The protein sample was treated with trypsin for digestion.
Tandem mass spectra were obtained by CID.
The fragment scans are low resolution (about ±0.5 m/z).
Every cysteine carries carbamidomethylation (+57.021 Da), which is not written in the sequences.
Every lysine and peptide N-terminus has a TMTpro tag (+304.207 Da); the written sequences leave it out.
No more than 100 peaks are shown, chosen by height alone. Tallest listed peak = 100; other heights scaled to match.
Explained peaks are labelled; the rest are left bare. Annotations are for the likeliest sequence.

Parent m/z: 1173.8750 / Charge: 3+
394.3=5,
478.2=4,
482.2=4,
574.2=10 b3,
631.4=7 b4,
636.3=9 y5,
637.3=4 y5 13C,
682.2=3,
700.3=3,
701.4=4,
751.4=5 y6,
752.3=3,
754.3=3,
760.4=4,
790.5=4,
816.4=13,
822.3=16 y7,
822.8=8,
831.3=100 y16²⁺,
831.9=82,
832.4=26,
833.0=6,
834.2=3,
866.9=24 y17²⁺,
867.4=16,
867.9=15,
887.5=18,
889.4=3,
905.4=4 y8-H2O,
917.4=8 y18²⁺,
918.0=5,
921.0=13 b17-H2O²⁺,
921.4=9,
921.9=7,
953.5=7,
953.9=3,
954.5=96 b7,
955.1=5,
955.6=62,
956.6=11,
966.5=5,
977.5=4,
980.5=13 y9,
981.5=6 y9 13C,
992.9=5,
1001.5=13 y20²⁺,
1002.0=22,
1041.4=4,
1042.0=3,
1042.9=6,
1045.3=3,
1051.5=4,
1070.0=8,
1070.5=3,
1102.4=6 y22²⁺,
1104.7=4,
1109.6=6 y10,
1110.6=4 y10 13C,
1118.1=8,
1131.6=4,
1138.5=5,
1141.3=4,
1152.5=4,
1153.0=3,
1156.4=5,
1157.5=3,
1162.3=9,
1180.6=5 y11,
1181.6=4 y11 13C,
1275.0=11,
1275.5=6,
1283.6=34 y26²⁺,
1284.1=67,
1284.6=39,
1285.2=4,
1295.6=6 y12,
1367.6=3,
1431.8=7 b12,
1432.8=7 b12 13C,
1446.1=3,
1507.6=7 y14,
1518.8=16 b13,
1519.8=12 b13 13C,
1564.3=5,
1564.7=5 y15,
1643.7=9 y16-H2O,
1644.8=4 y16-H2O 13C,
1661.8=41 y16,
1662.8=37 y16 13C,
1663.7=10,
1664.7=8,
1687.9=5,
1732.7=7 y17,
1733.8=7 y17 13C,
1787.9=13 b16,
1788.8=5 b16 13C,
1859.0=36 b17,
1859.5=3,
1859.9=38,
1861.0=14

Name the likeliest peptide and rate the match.
GPDGPPEPPPADSPATAPGPDDAEGTADTSLCR
Reliability: confident

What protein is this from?
F-box only protein 46 (FBXO46, Q6PJ61), residues 415 to 447.

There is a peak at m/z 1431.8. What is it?
The peak at m/z 1431.8 is b12: the first 12 residues (GPDGPPEPPPAD), charge 1+.